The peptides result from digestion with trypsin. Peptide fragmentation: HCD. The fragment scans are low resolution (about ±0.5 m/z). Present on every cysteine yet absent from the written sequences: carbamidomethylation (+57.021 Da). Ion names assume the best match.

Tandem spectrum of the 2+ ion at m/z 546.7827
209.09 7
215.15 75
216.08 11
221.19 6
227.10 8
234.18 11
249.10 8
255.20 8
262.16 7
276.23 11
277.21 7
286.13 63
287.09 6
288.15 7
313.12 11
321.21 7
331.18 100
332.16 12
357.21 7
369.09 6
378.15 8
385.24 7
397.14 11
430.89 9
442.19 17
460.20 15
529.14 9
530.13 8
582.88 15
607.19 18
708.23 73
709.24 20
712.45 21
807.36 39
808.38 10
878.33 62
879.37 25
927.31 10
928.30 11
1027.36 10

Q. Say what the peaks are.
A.
234.18 y2 +SK
331.18 y3 +P
460.20 y4 +E
607.19 y5 +F
708.23 y6 +T
807.36 y7 +V
878.33 y8 +A
215.15 b2 +DV
286.13 b3 +A
385.24 b4 +V
313.12 y3-H2O
442.19 y4-H2O
430.89 y8-H2O++
928.30 b9-H2O
357.21 a4
709.24 y6 isotope
808.38 y7 isotope
879.37 y8 isotope

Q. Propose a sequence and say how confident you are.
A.
* DVAVTFEPSK, probability 99%